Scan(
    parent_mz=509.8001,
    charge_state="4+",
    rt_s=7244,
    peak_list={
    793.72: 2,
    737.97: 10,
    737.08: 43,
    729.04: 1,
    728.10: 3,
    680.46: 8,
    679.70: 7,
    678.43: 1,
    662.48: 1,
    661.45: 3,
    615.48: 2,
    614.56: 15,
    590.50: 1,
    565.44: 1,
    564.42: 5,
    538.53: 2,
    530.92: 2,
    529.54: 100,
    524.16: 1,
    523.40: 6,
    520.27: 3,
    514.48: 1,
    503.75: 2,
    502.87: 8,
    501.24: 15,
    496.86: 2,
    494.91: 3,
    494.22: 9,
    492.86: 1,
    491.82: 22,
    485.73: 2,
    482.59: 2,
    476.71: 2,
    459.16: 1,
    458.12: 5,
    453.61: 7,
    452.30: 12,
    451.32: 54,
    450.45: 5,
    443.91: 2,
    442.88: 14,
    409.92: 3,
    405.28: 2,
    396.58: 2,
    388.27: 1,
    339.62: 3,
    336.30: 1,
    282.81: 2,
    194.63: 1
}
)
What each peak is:
| m/z | ion |
|---|---|
| 614.56 | y9-H2O 2+ |
| 451.32 | y1 or b4 |
| 680.46 | b13 2+ or y10 2+ |
| 737.08 | y11 2+ or b14 2+ |
Top candidate: DPHTILNPTEIAGILK(+304.21)
Confidence in the match: moderate

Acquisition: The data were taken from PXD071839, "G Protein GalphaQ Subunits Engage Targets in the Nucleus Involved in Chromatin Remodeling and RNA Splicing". The material is from Homo sapiens. Sample conditions: strain: HEK293A; material: cells; extract: streptavidin pulldown of biotinylated proteins; multiplexed conditions: Galphaq(Q209L)-TurboID, Galphaq(wild type)-TurboID, TurboID-CaaX control. Digested with trypsin. Data were collected with CID fragmentation on Orbitrap Fusion. The fragment scans are low resolution (about ±0.5 m/z).